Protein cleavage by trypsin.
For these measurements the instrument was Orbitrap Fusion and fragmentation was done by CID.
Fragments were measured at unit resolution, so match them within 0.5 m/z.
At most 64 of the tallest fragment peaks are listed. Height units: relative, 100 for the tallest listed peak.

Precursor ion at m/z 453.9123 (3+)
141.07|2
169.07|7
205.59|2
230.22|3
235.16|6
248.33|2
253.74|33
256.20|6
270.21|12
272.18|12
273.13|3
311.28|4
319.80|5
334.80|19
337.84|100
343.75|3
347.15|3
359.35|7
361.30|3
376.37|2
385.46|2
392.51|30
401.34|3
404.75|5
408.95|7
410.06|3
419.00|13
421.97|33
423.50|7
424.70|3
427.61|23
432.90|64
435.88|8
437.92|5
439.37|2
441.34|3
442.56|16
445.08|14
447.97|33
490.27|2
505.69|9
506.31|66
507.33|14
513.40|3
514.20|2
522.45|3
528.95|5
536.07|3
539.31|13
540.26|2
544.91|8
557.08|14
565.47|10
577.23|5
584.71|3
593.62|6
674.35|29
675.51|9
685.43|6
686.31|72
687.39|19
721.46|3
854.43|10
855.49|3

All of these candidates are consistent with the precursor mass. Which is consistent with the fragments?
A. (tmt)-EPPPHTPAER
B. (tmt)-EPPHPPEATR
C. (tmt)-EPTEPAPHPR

(tmt)-EPTEPAPHPR, candidate C. The b and y ions that match come to 4 for A, 5 for B and 14 for C.

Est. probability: 0.99
Fragment matches:
| m/z | ion |
|---|---|
| 253.74 | y4^2 |
| 272.18 | y2 |
| 337.84 | y6^2 |
| 392.51 | b5^2 |
| 419.00 | b6-18^2 |
| 427.61 | b6^2 |
| 447.97 | precursor-18^3 |
| 506.31 | y4 |
| 507.33 | y4 iso1 |
| 539.31 | b3-18 |
| 540.26 | b3-18 iso1 |
| 544.91 | b8^2 |
| 577.23 | y5 |
| 674.35 | y6 |
| 675.51 | y6 iso1 |
| 686.31 | b4 |
| 687.39 | b4 iso1 |
| 854.43 | b6 |
| 855.49 | b6 iso1 |